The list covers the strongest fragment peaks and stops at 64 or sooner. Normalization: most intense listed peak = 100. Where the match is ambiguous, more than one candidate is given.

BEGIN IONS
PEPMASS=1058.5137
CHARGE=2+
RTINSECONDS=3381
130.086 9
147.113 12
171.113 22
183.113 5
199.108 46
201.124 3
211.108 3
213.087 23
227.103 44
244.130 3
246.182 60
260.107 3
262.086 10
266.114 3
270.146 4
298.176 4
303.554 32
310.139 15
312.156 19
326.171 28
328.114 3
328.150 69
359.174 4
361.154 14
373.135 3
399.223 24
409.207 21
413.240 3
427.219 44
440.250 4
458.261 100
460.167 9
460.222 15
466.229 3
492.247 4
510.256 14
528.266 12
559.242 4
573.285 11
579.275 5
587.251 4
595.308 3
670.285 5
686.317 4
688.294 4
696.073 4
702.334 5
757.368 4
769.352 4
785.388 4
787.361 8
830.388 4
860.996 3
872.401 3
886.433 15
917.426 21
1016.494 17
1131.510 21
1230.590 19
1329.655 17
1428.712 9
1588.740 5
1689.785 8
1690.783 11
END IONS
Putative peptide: TPEVTC(cam)VVVDVSQEN(deam)PDVK
Posterior probability: 0.99
Modified residues: carbamidomethylation on C6 and deamidation on N15
Error: +4.1 ppm
Matched intensity: 90%
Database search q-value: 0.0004
Residues whose order the peaks leave open: T1-P2, P16-D17
Matched peaks:
  458.261 y4
  328.150 b3
  246.182 y2
  199.108 b2
  227.103 int. PE
  427.219 b4
  326.171 int. PEV
  399.223 a4
  213.087 int. N(deam)P
  171.113 a2
  1131.510 y10
  917.426 y8
  409.207 b4-H2O
  312.156 int. PDV
  1230.590 y11
  1329.655 y12
  1016.494 y9
  886.433 b8
  460.222 int. VTC(cam)V
  310.139 b3-H2O
  361.154 int. VTC(cam)
  510.256 b5-H2O
  147.113 y1
  528.266 b5
  1690.783 y15 isotope
  573.285 y5
  262.086 int. TC(cam)
  460.167 int. SQEN(deam)
  130.086 y1-NH3
  1428.712 y13
  1689.785 y15
  787.361 b7
  670.285 b6-H2O
  702.334 y6
  183.113 int. VT-H2O
  1588.740 y14
  359.174 int. C(cam)VV
  769.352 b7-H2O
  686.317 int. PEVTC(cam)V
  688.294 b6
  587.251 int. PEVTC(cam)
  440.250 y4-H2O
  830.388 y7
  201.124 int. VT
  413.240 int. VVVD
  373.135 int. QEN(deam)
  328.114 int. N(deam)PD
  260.107 int. C(cam)V

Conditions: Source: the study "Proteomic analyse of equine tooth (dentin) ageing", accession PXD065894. The sample material stems from Equus caballus. Recorded for this sample: material: dentin. Cleaved with trypsin. Measurements were performed with Q Exactive HF as the instrument.